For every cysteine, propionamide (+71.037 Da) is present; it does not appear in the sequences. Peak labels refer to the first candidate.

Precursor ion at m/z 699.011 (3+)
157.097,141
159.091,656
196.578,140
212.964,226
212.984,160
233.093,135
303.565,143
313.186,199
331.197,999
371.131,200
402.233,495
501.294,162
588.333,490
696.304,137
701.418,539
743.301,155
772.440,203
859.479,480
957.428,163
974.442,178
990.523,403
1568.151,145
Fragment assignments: {"331.197": "y3", "402.233": "y4", "501.294": "y5", "588.333": "y6", "701.418": "y7", "859.479": "y9", "990.523": "y10", "974.442": "b9", "313.186": "y3-H2O", "157.097": "y3-H2O++", "371.131": "b3-H2O", "743.301": "b7-NH3", "957.428": "b9-NH3", "233.093": "int TM", "159.091": "immonium W"}
Interpretation: DSWNSGIITMMSALSVAPSK
ID confidence: 0.90
Molecular formula: C90H147N23O30S2 | Share of listed intensity explained: 82% | From protein: MICOS complex subunit MIC13 (MICOS13, A0AAA9TCD6) | Residues: 178-197 | Taxon: Bos taurus | Measured neutral mass: 2094.011 Da

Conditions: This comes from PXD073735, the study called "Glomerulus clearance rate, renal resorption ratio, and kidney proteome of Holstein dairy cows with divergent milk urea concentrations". Sample origin: Bos taurus. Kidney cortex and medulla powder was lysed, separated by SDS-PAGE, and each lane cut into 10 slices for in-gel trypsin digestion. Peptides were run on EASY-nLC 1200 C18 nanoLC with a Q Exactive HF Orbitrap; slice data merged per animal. Sample conditions: strain: German Holstein; material: kidney cortex and medulla; medium: total mixed ration, 15% crude protein. Digestion of the proteins employed trypsin. Measured on Q Exactive HF.